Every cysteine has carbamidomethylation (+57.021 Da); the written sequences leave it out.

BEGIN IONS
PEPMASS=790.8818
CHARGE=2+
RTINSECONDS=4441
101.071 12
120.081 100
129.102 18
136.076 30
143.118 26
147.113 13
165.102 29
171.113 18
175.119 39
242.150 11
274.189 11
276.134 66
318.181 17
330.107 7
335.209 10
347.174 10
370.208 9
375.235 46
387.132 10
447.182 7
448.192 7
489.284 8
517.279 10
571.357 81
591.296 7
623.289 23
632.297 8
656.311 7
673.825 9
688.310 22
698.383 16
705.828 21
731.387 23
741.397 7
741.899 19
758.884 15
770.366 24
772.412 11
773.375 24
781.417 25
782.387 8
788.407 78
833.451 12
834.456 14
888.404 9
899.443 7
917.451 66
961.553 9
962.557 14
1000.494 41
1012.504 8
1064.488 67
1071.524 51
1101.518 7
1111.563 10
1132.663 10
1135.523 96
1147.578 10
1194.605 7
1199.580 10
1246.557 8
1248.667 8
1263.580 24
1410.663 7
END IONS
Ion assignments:
immonium Q: 101.071
immonium F: 120.081
a2: 143.118
b2: 171.113
y1: 175.119
y2: 274.189
internal FQ: 276.134
b3: 318.181
internal FQA: 347.174
y3: 375.235
a5: 489.284
b5: 517.279
y5: 571.357
y11-18^2+: 623.289
y11^2+: 632.297
y12-64^2+: 673.825
y12^2+: 705.828
y6: 731.387
p-64^2+: 758.884
y7: 788.407
y8-18: 899.443
y8: 917.451
y9-64: 1000.494
y9: 1064.488
y10-64: 1071.524
y10: 1135.523
y11-64: 1199.580
y11-17: 1246.557
y11: 1263.580
y12: 1410.663
Proposed sequence: GIFQAM[+15.9949]EGCPVTVR
P(correct): 99%
Mods: oxidation on M6
Elemental formula: C67H109N19O21S2
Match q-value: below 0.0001
Neutral mass: 1579.749 Da
Stretches of unproven order: G1-I2, P10-V11

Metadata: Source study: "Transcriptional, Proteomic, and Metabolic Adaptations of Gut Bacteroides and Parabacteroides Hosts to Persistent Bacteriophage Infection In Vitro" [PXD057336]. Protein cleavage by trypsin. For these measurements the instrument was Orbitrap Exploris 480 and fragmentation was done by HCD.